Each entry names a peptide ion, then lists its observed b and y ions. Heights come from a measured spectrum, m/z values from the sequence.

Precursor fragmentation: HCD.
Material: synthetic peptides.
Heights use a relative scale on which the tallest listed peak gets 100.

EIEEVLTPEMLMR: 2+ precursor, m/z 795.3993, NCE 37
175.12 23 y1
243.13 25 b2
306.16 7 y2
372.18 25 b3
419.24 6 y3
501.22 18 b4
550.28 22 y4
776.38 100 y6
877.43 70 y7
990.51 94 y8
1089.58 35 y9
1218.62 23 y10
1347.66 19 y11

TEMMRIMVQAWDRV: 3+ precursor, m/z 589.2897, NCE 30
118.09 9 y1
231.10 40 b2
274.19 10 y2
389.21 9 y3
575.29 22 y4
646.33 40 y5
702.87 19 y11^2
762.36 10 b6
768.39 100 y12^2
774.39 25 y6
832.91 21 y13^2
873.46 9 y7
893.40 14 b7
992.47 14 b8

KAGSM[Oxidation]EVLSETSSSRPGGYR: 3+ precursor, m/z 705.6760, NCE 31
175.12 3 y1
200.14 2 b2
534.27 11 y10^2
549.28 8 y5
642.30 14 y12^2
662.31 2 b13^2
698.84 18 y13^2
705.38 100 y6
705.82 18 b14^2
748.38 13 y14^2
812.90 9 y15^2
886.42 3 y16^2
929.93 2 y17^2
958.44 19 y18^2
993.96 26 y19^2

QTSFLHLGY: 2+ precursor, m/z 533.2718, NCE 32
182.08 100 y1
230.11 28 b2
239.10 71 y2
317.15 2 b3
352.19 31 y3
357.68 6 b6^2
375.20 18 y6^2
418.72 7 y7^2
442.73 15 b8^2
464.21 2 b4
469.24 1 y8^2
489.25 98 y4
577.30 3 b5
602.33 70 y5
714.36 4 b6
749.40 24 y6
827.44 1 b7
836.43 37 y7
884.46 2 b8
937.48 10 y8

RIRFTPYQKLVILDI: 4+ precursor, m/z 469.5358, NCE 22
132.10 19 y1
247.13 13 y2
435.26 1 b10^3
467.77 1 b7^2
468.28 5 b11^3
473.30 1 y4
505.98 24 b12^3
531.80 3 b8^2
543.67 11 b13^3
573.36 2 b4
582.01 100 b14^3
595.84 2 b9^2
652.39 4 b10^2
701.92 5 b11^2
758.46 3 b12^2

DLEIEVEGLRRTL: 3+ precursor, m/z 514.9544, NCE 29
132.10 2 y1
229.12 18 b2
233.15 1 y2
358.16 7 b3
358.23 3 y6^2
389.25 1 y3
422.75 2 y7^2
471.24 1 b4
472.29 8 y8^2
536.81 32 y9^2
593.35 56 y10^2
600.29 1 b5
657.87 100 y11^2
714.41 1 y12^2

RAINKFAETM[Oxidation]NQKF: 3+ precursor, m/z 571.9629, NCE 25
166.09 31 y1
228.15 4 b2
292.19 6 b5^2
294.18 39 y2
341.23 16 b3
365.72 71 b6^2
392.69 6 y6^2
401.24 56 b7^2
422.24 3 y3
455.27 25 b4
465.76 38 b8^2
492.73 6 y8^2
516.29 17 b9^2
536.28 11 y4
583.37 66 b5
589.80 28 b10^2
630.31 4 y10^2
646.82 53 b11^2
683.32 11 y5
710.85 100 b12^2
730.44 7 b6
774.90 29 b13^2
779.39 4 y13^2
784.37 28 y6
913.41 26 y7
930.52 3 b8
984.45 40 y8
1131.51 11 y9

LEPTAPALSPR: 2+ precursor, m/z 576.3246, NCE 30
175.12 2 y1
243.13 17 b2
272.17 2 y2
320.69 12 y6^2
356.21 9 y7^2
359.20 4 y3
455.26 100 y9^2
472.29 3 y4
512.27 2 b5
543.32 4 y5
640.38 80 y6
711.41 32 y7
812.46 19 y8
909.52 57 y9

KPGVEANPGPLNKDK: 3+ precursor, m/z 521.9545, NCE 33
147.11 35 y1
226.15 14 b2
262.14 8 y2
357.71 31 y6^2
425.72 9 b9^2
434.75 71 y8^2
504.28 16 y4
511.29 9 b5
582.32 21 b6
696.37 100 b7
714.41 87 y6
718.38 29 y14^2
771.44 27 y7
850.44 14 b9
868.49 26 y8

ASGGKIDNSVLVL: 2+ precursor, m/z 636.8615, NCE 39
132.10 17 y1
159.08 28 b2
216.10 1 b3
231.17 73 y2
273.12 7 b4
315.17 2 b7^2
372.19 5 b8^2
401.21 32 b5
415.70 16 b9^2
514.30 57 b6
629.33 27 b7
743.37 34 b8
830.40 100 b9
929.47 57 b10
1042.55 13 b11

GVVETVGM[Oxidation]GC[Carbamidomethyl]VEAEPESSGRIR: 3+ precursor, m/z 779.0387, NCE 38
157.10 92 b2
175.12 74 y1
256.17 69 b3
288.20 13 y2
385.21 11 b4
451.25 88 y8^2
486.26 10 b5
501.33 7 y4
515.77 7 y9^2
551.29 49 y10^2
615.81 26 y11^2
665.34 30 y12^2
675.39 31 y6
745.36 30 y13^2
773.87 98 y14^2
847.39 9 y15^2
875.90 49 y16^2
901.48 100 y8
925.43 8 y17^2
975.95 9 y18^2
1030.53 14 y9
1040.48 13 y19^2
1101.56 23 y10
1230.61 16 y11
1329.68 8 y12

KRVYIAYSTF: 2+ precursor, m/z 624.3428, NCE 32
166.09 90 y1
267.13 100 y2
285.20 6 b2
354.17 9 y3
366.23 6 b6^2
384.27 2 b3
447.76 11 b7^2
491.28 6 b8^2
517.23 3 y4
541.80 6 b9^2
547.34 15 b4
588.27 5 y5
660.42 37 b5
731.46 87 b6
894.52 97 b7
981.55 57 b8
1082.60 11 b9
1119.58 3 y9

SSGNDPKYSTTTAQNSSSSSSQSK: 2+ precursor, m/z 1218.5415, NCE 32
234.14 4 y2
362.20 4 y3
449.24 6 y4
461.16 8 b5
536.27 6 y5
623.30 7 y6
686.31 4 b7
710.33 8 y7
797.36 8 y8
849.37 11 b8
884.40 9 y9
936.41 5 b9
988.46 100 y19^2
998.44 13 y10
1037.45 2 b10
1126.50 6 y11
1197.53 12 y12
1298.58 7 y13
1310.59 3 b13
1399.63 8 y14
1500.68 6 y15
1552.69 3 b15
1587.71 13 y16
1750.77 8 y17
1975.92 5 y19

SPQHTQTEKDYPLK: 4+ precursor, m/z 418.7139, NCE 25
147.11 19 y1
179.13 4 y3^2
185.09 16 b2
357.25 17 y3
384.85 3 b10^3
408.22 6 y10^3
450.21 5 b4
453.90 4 y11^3
471.55 6 b12^3
496.59 31 y12^3
497.27 18 y8^2
520.31 11 y4
528.94 100 y13^3
561.30 6 y9^2
611.82 5 y10^2
635.34 8 y5
658.30 9 b11^2
680.35 12 y11^2
763.43 5 y6